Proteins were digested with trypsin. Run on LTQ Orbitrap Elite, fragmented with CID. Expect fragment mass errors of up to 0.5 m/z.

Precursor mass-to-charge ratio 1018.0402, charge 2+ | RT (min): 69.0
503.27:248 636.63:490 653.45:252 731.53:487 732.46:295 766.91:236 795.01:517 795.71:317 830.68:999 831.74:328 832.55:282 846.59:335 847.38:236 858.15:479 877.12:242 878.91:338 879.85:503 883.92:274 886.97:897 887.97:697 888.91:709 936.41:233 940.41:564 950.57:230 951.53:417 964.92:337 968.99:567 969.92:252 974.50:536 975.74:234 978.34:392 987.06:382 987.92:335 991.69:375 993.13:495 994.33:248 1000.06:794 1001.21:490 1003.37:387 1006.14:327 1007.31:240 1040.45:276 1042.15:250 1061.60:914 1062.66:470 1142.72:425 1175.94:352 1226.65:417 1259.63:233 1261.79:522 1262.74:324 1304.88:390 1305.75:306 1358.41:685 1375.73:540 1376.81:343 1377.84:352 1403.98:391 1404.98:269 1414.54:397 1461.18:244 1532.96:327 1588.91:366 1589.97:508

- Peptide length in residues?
  19 amino acid residues.

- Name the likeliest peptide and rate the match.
  VYLAGGVNSISKDVENELK
ID confidence: secure, 99%

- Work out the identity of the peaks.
  m/z 503.27: y4
m/z 731.53: y6
m/z 732.46: y6 isotope
m/z 795.01: y15(2+)
m/z 830.68: y16(2+)
m/z 846.59: y7
m/z 886.97: y17(2+)
m/z 974.50: y8
m/z 1061.60: y9
m/z 1062.66: y9 isotope
m/z 1261.79: y11
m/z 1262.74: y11 isotope
m/z 1375.73: y12
m/z 1376.81: y12 isotope
m/z 1532.96: b15
m/z 1588.91: y15

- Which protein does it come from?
  Precursor of the S-layer proteins (slpA, Q183M8), residues 481 to 499.

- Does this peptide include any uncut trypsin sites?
  The count is 1, after K12.

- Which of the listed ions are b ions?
  b15.

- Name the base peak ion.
  m/z 830.68 is assigned as y16(2+), that is, the last 16 residues (AGGVNSISKDVENELK), charge 2+.